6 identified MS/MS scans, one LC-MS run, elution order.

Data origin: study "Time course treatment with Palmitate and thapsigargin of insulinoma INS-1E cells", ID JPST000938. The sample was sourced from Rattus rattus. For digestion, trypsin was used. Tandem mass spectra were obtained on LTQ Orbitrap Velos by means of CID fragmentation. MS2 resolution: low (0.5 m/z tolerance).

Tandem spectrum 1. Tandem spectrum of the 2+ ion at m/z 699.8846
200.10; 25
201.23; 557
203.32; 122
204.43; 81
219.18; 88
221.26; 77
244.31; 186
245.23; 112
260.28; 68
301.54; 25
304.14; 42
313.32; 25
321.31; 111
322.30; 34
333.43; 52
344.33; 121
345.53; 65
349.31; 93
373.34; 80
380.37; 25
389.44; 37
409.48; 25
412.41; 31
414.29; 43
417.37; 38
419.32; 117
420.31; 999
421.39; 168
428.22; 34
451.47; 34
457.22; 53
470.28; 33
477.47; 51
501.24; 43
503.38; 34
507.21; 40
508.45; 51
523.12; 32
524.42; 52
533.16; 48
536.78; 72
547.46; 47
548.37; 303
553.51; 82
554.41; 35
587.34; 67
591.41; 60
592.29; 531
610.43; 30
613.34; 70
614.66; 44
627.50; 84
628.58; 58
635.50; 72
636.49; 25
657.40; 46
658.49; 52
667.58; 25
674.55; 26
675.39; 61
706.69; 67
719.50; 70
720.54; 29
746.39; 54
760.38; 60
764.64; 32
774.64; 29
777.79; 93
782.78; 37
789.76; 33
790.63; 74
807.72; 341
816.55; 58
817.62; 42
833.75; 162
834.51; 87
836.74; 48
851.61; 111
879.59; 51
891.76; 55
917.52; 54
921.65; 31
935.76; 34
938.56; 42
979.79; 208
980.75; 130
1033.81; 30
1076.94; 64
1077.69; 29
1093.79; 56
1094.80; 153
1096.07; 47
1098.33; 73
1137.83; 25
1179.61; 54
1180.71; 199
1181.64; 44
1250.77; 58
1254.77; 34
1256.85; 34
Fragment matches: 451.47 (y1); 548.37 (y2); 635.50 (y3); 706.69 (y4); 807.72 (y5); 979.79 (y7); 420.31 (b1); 477.47 (b2); 592.29 (b3); 764.64 (b5); 851.61 (b6); 790.63 (y5-17); 675.39 (b4-18); 746.39 (b5-18); 421.39 (b1 M+1); 636.49 (y3 M+1); 980.75 (y7 M+1)
Best match: (+304.21)-N(+0.98)GDTASPK(+304.21) (almost certain, 98%)
Formula: C45[13C]14H99N15[15N]2O21 | Precursor mass error: -4.7 ppm | Explained intensity: 38% | Residues the ladder does not order: none

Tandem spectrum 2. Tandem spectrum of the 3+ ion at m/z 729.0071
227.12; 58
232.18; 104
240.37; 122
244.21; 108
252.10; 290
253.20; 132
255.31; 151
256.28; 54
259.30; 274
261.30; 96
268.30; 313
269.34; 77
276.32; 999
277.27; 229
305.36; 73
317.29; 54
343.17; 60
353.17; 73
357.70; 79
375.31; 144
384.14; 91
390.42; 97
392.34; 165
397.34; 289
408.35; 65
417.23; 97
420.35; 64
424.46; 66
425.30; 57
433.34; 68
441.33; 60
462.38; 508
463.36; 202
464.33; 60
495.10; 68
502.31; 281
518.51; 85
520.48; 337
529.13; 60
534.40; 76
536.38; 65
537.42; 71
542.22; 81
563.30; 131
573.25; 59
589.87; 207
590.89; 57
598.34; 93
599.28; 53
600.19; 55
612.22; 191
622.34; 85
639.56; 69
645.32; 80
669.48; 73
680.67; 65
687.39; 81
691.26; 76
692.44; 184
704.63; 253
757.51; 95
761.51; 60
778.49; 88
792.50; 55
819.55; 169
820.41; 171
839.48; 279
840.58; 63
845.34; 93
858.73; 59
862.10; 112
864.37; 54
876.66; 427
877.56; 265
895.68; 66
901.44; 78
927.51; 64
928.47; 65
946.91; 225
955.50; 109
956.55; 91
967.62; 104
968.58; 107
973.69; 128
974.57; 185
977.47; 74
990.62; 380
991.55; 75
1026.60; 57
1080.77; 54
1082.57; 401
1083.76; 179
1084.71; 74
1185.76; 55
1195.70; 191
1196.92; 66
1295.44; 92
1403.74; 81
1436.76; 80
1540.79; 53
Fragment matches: 276.32 (y2); 375.31 (y3); 462.38 (y4); 704.63 (y6); 819.55 (y7); 876.66 (y8); 990.62 (y9); 392.34 (b1); 520.48 (b2); 692.44 (b4); 839.48 (b5); 967.62 (b6); 1082.57 (b7); 1195.70 (b8); 598.34 (b8^2); 955.50 (b15^2); 259.30 (y2-17); 687.39 (y6-17); 463.36 (y4 M+1); 840.58 (b5 M+1); 877.56 (y8 M+1); 991.55 (y9 M+1); 1083.76 (b7 M+1)
Best match: (+304.21)-SQGDM(+15.99)QDLNGN(+0.98)NQSVTR (highly likely, 85%); alternatively (+304.21)-SQGDM(+15.99)QDLNGNN(+0.98)QSVTR (less likely, 10%)
Localization is not certain.
Formula: C78[13C]7H141N28[15N]O36S | Precursor mass error: -1.2 ppm | Explained intensity: 44% | Residues the ladder does not order: G3-D4, N12-Q13, T16-R17

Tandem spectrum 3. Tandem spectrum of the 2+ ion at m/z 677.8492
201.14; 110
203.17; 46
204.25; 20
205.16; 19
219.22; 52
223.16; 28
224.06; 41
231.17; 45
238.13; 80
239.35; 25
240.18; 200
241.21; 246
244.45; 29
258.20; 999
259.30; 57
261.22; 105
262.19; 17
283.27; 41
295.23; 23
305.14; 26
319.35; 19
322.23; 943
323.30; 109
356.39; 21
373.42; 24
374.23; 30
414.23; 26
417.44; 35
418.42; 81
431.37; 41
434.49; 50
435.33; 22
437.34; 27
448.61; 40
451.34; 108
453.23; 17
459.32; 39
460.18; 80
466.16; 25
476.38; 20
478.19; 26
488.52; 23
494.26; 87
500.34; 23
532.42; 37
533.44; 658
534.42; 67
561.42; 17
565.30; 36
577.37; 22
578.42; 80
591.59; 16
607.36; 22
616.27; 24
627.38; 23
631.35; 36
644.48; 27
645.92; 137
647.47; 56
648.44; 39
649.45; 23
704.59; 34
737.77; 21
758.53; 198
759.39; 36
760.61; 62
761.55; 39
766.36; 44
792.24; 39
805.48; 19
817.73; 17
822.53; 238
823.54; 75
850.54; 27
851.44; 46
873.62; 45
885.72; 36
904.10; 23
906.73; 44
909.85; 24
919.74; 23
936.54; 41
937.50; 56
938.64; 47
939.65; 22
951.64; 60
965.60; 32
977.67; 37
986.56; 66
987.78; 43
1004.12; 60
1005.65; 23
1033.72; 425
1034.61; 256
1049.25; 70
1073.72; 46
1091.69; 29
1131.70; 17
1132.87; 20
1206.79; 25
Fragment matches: 322.23 (y2); 437.34 (y3); 494.26 (y4); 822.53 (y8); 937.50 (y9); 418.42 (b1); 533.44 (b2); 647.47 (b4); 760.61 (b5); 1033.72 (b8); 577.37 (y5-18); 578.42 (y5-17); 805.48 (y8-17); 1005.65 (a8); 534.42 (b2 M+1); 761.55 (b5 M+1); 823.54 (y8 M+1); 1034.61 (b8 M+1)
Best match: (+304.21)-IDGGITGN(+0.98)M(+15.99)R (almost certain, 99%)
Formula: C48[13C]7H95N16[15N]O20S | Precursor mass error: -2.0 ppm | Explained intensity: 41% | Residues the ladder does not order: M9-R10

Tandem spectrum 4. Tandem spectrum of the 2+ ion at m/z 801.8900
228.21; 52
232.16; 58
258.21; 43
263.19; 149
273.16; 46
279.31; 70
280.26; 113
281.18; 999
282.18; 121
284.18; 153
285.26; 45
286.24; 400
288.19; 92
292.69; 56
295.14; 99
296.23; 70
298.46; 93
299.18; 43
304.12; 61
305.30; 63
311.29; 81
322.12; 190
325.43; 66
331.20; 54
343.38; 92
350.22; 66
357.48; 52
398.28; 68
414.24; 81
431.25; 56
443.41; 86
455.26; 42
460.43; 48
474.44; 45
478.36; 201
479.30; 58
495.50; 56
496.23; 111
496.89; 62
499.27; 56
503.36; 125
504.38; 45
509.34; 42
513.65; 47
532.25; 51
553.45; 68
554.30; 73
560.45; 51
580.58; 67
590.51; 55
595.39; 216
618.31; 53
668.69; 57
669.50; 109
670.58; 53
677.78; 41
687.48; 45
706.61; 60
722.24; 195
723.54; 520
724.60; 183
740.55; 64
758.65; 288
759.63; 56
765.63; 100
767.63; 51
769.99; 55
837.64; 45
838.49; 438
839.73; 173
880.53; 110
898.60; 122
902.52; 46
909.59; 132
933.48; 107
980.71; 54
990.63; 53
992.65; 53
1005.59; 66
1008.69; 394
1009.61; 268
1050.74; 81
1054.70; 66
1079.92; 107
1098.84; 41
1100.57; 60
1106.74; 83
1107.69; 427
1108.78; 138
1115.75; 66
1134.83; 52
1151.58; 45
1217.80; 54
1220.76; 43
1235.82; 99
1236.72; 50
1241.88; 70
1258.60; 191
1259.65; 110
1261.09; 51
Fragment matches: 281.18 (y2); 496.23 (y4); 595.39 (y5); 880.53 (y8); 723.54 (b3); 838.49 (b4); 909.59 (b5); 1008.69 (b6); 1107.69 (b7); 1235.82 (b8); 263.19 (y2-18); 350.22 (y3-18); 590.51 (b2-18); 706.61 (b3-17); 990.63 (b6-18); 1217.80 (b8-18); 580.58 (a2); 724.60 (b3 M+1); 1009.61 (b6 M+1); 1108.78 (b7 M+1); 1236.72 (b8 M+1)
Best match: (+304.21)-RFDDAVVQSDM(+15.99) (highly likely, 95%)
Formula: C60[13C]7H107N18[15N]O24S | Precursor mass error: -0.5 ppm | Explained intensity: 41% | Residues the ladder does not order: R1-D3, D10-M11

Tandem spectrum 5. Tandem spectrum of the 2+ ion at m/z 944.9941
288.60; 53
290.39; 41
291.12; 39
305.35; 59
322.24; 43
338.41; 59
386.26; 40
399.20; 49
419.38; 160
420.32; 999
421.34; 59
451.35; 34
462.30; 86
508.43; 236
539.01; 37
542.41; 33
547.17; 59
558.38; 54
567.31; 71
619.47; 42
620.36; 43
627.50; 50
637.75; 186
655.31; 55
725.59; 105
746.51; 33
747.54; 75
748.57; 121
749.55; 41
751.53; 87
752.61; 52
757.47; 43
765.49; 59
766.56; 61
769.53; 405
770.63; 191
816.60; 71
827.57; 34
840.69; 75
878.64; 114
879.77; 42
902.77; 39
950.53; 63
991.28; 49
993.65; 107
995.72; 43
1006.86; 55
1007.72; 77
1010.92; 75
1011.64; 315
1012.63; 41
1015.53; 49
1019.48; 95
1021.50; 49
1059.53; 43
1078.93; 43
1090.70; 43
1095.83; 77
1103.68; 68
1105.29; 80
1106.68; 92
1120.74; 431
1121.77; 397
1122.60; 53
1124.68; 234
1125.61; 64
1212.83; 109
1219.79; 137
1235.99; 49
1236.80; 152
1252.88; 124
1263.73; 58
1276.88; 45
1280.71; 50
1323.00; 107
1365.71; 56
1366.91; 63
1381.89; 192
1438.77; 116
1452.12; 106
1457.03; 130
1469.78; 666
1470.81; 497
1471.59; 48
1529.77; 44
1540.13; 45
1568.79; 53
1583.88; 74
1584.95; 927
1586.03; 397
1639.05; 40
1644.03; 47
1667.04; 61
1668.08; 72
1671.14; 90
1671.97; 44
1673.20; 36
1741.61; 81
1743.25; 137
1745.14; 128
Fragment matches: 451.35 (y1); 508.43 (y2); 765.49 (y4); 878.64 (y5); 1120.74 (y7); 1469.78 (y10); 420.32 (b1); 567.31 (b2); 769.53 (b4); 1011.64 (b6); 1124.68 (b7); 1252.88 (b8); 1381.89 (b9); 1438.77 (b10); 619.47 (y3-18); 747.54 (y4-18); 748.57 (y4-17); 1103.68 (y7-17); 751.53 (b4-18); 993.65 (b6-18); 1106.68 (b7-18); 421.34 (b1 M+1); 749.55 (y4-17 M+1); 752.61 (b4-18 M+1); 770.63 (b4 M+1); 879.77 (y5 M+1); 1012.63 (b6 M+1); 1125.61 (b7 M+1); 1470.81 (y10 M+1)
Best match: (+304.21)-N(+0.98)FSDNQLQEGK(+304.21) (almost certain, 98%)
Formula: C67[13C]14H129N21[15N]2O28 | Precursor mass error: -2.7 ppm | Explained intensity: 47% | Residues the ladder does not order: S3-D4, N5-Q6

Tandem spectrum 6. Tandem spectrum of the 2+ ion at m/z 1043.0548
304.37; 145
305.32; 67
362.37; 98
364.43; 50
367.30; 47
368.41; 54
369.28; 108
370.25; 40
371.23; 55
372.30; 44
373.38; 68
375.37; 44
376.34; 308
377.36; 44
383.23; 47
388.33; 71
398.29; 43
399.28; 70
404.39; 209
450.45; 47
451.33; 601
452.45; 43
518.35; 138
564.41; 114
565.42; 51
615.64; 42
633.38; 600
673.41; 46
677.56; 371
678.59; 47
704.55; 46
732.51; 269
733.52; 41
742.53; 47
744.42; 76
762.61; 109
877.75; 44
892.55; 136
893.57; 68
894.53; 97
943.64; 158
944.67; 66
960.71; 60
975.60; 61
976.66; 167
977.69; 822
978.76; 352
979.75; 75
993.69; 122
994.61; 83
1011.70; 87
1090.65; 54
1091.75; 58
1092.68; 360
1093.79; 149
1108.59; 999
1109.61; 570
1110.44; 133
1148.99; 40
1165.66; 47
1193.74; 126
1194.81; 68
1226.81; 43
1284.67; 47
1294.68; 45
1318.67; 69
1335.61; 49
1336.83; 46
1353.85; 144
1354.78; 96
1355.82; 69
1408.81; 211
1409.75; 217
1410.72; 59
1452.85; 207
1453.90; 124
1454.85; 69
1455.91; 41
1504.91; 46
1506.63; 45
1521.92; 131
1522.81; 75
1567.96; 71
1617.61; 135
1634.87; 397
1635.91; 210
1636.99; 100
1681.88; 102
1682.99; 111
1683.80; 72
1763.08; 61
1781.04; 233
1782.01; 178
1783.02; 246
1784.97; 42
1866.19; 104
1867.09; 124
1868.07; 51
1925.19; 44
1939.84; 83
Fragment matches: 451.33 (y1); 564.41 (y2); 677.56 (y3); 977.69 (y6); 1092.68 (y7); 1193.74 (y8); 1353.85 (y9); 1452.85 (y10); 1567.96 (y11); 1681.88 (y12); 404.39 (b1); 518.35 (b2); 633.38 (b3); 732.51 (b4); 892.55 (b5); 993.69 (b6); 1108.59 (b7); 1165.66 (b8); 1408.81 (b10); 1521.92 (b11); 1634.87 (b12); 960.71 (y6-17); 975.60 (b6-18); 1090.65 (b7-18); 376.34 (a1); 704.55 (a4); 452.45 (y1 M+1); 565.42 (y2 M+1); 678.59 (y3 M+1); 733.52 (b4 M+1); 893.57 (b5 M+1); 978.76 (y6 M+1); 994.61 (b6 M+1); 1093.79 (y7 M+1); 1109.61 (b7 M+1); 1194.81 (y8 M+1); 1354.78 (y9 M+1); 1409.75 (b10 M+1); 1453.90 (y10 M+1); 1522.81 (b11 M+1); 1635.91 (b12 M+1); 1682.99 (y12 M+1)
Best match: (+304.21)-VNDVC(+57.02)TN(+0.98)GQDLIK(+304.21) (almost certain, 99%)
Formula: C74[13C]14H149N23[15N]2O30S | Precursor mass error: -4.0 ppm | Explained intensity: 67% | Residues the ladder does not order: Q9-D10